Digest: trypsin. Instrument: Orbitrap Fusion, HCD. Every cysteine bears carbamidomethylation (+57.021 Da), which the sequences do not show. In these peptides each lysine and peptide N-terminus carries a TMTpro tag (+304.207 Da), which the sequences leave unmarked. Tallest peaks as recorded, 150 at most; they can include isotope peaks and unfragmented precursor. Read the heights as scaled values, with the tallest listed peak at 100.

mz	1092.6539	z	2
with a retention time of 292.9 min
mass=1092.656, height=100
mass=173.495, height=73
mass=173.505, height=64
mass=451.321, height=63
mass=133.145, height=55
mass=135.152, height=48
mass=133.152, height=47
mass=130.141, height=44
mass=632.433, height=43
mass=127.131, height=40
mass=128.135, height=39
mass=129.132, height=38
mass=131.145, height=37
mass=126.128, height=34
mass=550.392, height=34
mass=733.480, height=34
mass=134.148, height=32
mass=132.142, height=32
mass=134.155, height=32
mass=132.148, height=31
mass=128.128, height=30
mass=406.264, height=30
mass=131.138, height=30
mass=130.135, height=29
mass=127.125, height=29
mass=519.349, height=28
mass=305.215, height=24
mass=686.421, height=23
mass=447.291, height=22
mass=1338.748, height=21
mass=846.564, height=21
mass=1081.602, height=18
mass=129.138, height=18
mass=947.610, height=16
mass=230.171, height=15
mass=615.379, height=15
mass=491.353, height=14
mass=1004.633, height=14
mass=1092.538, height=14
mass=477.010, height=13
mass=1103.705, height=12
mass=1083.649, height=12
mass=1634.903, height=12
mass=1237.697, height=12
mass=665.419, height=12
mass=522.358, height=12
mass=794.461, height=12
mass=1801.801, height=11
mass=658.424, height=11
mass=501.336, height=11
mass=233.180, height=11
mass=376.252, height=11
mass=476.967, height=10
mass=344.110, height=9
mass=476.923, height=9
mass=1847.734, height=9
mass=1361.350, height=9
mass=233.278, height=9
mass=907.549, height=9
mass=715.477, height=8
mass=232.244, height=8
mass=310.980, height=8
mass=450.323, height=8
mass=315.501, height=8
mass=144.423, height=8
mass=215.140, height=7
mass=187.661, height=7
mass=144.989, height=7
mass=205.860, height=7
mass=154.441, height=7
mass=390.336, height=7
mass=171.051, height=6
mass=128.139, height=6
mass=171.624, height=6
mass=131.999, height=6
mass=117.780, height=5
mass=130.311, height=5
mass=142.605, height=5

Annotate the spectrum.
y1 +K: 451.321
y2 +V: 550.392
y3 +D: 665.419
y4 +E: 794.461
y5 +L: 907.549
y7 +SS: 1081.602
y9 +GV: 1237.697
y10 +T: 1338.748
b1 +T: 406.264
b2 +I: 519.349
b3 +L: 632.433
b4 +T: 733.480
b5 +L: 846.564
b6 +T: 947.610
b7 +G: 1004.633
b8 +V: 1103.705
b13: 1634.903
b2-H2O: 501.336
b4-H2O: 715.477
a2: 491.353
parent-H2O 2+: 1083.649
parent 2+: 1092.656
internal LT: 215.140
intact tag: 305.215
reporter: 126.128
reporter: 127.125
reporter: 127.131
reporter: 128.128
reporter: 128.135
reporter: 128.139
reporter: 129.132
reporter: 129.138
reporter: 130.135
reporter: 130.141
reporter: 131.138
reporter: 131.145
reporter: 132.142
reporter: 132.148
reporter: 133.145
reporter: 133.152
reporter: 134.148
reporter: 134.155
reporter: 135.152

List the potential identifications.
TILTLTGVSSLEDVK (prob. 0.99)

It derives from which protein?
Glycerol-3-phosphate phosphatase (Pgp, Q8CHP8), residues 276 to 290.